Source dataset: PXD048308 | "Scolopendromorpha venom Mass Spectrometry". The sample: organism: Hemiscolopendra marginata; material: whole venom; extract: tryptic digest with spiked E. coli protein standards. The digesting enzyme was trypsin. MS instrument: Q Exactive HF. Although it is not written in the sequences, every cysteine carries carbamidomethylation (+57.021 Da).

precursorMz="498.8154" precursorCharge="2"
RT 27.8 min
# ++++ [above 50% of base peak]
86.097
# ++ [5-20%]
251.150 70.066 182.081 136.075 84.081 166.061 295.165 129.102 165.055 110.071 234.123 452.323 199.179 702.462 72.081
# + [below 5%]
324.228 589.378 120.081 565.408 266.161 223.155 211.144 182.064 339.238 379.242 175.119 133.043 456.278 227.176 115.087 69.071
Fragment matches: 86.097 = imm L/I; 251.150 = b2; 70.066 = imm P; 182.081 = y1; 136.075 = imm Y; 84.081 = imm K-NH3; 295.165 = y2; 110.071 = imm H; 452.323 = int. KPIL; 199.179 = int. IL-CO; 702.462 = b6; 324.228 = int. PIL; 589.378 = b5; 266.161 = int. HK; 223.155 = a2; 211.144 = int. PI; 339.238 = int. KPI; 379.242 = b3; 227.176 = int. IL
Rank 1: IHKPILLY - confident, 99%
PTMs: none
Molecular formula: C50H81N11O10
Theoretical neutral mass: 995.6168 Da
Mass error: -0.5 ppm
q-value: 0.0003
Protein: Venom protein (A0A646QCB0)
Order taken from the database: I1-H2, P4-I5